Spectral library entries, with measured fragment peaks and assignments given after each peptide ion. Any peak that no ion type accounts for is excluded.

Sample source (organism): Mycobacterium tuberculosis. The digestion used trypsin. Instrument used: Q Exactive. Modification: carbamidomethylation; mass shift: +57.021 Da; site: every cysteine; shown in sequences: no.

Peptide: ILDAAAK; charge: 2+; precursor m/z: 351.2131
147.113: 890 y1
199.180: 592 a2
218.151: 663 y2
258.107: 852 int DAA
289.191: 560 y3
475.244: 999 y5
Probability: 98%

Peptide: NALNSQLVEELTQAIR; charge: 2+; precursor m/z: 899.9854
158.094: 579 a2
175.118: 999 y1
186.087: 790 b2
299.173: 776 b3
500.248: 241 b5
588.348: 480 y5
701.431: 266 y6
830.485: 362 y7
959.502: 909 y8
1058.593: 891 y9
1171.668: 791 y10
1294.676: 311 b12-18
1500.815: 475 y13
Probability: 99%

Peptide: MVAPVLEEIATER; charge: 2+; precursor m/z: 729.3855
175.118: 999 y1
203.122: 892 a2
231.117: 661 b2
302.150: 224 b3
310.213: 264 int PVL
476.247: 241 y4
718.364: 247 y6
847.414: 400 y7
960.498: 945 y8
1156.614: 608 y10
Probability: 99%